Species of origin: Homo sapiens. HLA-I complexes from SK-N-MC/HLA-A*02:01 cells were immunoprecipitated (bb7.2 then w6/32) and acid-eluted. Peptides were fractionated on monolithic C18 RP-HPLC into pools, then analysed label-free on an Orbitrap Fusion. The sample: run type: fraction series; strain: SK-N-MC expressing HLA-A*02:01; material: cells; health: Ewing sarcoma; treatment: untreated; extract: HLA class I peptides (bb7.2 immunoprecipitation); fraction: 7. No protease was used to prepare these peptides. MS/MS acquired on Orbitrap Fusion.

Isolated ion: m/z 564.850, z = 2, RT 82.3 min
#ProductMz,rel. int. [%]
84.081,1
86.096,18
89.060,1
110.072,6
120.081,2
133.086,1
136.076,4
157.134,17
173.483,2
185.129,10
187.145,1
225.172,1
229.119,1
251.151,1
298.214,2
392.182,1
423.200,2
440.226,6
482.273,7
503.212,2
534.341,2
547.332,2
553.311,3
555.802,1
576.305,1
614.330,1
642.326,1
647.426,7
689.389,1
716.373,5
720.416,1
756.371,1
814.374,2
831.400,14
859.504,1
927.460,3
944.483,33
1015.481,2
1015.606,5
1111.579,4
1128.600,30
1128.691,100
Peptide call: RLPDVRFLI, 0.90
Calculated monoisotopic mass: 1127.6815 Da
Intensity explained: 44%
Cleavages seen: 2 of 8
Protein match: Symplekin (SYMPK, Q92797)
Location: 884-892
Organism: Homo sapiens
Neutral mass: 1127.685 Da
Assigned peaks: {"86.096": "imm(L/I)", "120.081": "imm(F)", "482.273": "b4+", "647.426": "y5+", "720.416": "b6-NH3+", "859.504": "y7+", "1128.691": "prec+"}
Looks chimeric with: AILDYIHNGL, 2+, precursor 564.81. Ions: b2+ 185.129, b3+ 298.214, y4+ 440.226, y5+ 553.311, b5+ 576.305, b6+ 689.389, y6+ 716.373, y7+ 831.400, y8+ 944.483